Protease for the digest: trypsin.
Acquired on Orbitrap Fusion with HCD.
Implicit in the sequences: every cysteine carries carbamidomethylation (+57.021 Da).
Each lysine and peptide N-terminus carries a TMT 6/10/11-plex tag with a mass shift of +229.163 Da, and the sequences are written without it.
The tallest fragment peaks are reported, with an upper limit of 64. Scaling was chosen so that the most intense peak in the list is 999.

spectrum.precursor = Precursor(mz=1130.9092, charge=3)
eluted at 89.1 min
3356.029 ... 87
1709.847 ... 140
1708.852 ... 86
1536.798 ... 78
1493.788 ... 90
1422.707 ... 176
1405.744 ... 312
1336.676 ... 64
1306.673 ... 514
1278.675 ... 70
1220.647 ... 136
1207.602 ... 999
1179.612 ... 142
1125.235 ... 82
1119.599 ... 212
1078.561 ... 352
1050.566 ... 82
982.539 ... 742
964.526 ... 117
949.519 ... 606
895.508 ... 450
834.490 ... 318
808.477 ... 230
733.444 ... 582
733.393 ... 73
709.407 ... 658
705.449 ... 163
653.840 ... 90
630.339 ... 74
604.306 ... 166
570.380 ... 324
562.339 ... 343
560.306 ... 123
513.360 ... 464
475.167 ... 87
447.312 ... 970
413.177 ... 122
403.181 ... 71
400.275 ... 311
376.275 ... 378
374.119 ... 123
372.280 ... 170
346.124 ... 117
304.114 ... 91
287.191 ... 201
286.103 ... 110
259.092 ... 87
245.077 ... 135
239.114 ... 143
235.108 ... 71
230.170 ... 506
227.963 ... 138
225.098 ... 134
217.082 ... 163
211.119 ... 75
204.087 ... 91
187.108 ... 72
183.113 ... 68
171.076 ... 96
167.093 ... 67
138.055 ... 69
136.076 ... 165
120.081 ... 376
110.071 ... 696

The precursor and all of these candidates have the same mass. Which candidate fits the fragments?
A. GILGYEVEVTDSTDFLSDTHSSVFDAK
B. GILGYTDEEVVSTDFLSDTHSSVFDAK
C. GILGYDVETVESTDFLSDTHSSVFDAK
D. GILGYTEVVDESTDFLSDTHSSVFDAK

The answer is B.

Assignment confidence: 0.99
Peak labels:
b9	1207.602
y2	447.312
y7	982.539
H immonium	110.071
y4	709.407
b7	949.519
b5	733.444
b10	1306.673
whole tag	230.170
b3	513.360
y6	895.508
y1	376.275
F immonium	120.081
b8	1078.561
y3	562.339
b4	570.380
b6	834.490
b11	1405.744
b2	400.275
y5	808.477
y8	1119.599
b1	287.191
y11	1422.707
a2	372.280
Y immonium	136.076
a5	705.449
TD internal	217.082
TH internal	239.114
a9	1179.612
b14 M+1	1709.847
y9	1220.647
DE internal	245.077
HS internal	225.098
DEE internal	374.119
y8²⁺	560.306
THSS internal	413.177
y7-H2O	964.526
TDE internal	346.124
STD-H2O internal	286.103
STD internal	304.114
TDEE internal	475.167
EE internal	259.092
b14	1708.852
a8	1050.566
precursor-NH3³⁺	1125.235
TH-CO internal	211.119
VS internal	187.108
VSTD internal	403.181
a10	1278.675